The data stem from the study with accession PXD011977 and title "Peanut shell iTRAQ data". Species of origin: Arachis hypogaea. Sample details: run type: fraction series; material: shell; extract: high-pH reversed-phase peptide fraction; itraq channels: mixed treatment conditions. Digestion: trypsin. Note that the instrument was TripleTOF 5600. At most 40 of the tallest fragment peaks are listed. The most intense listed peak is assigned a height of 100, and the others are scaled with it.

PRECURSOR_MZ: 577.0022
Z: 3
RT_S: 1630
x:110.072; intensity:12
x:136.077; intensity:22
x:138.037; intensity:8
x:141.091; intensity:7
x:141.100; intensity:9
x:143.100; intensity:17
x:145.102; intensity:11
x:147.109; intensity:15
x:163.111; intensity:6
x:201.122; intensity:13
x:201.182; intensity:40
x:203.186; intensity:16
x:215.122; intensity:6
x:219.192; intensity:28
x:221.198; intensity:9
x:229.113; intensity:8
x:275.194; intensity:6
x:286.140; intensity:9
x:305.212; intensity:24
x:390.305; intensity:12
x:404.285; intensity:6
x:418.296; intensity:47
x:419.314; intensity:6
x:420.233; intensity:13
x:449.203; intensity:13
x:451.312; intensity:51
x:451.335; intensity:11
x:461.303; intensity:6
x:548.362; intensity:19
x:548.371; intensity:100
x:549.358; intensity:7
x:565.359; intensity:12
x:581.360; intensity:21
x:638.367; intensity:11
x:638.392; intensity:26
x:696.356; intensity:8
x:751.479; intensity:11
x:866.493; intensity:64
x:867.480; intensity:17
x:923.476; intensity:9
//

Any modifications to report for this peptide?
Yes. To be listed: an iTRAQ 8-plex tag on the N-terminus and an iTRAQ 8-plex tag on K10.

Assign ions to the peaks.
y(2) at 548.371, b(1) at 418.296, b(2) at 581.360, b(5) at 866.493, a(1) at 390.305, internal LS at 201.122, internal GLD at 286.140, internal YGLD at 449.203, Y immonium at 136.077, cleaved tag at 305.212

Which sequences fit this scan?
[+304.2054]-IYGLDLSDPK[+304.2054] 99%

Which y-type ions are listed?
y2.

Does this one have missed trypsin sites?
The peptide contains none.

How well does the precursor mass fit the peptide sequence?
Calculation gives m/z 577.0046, hence an error of -4.1 ppm.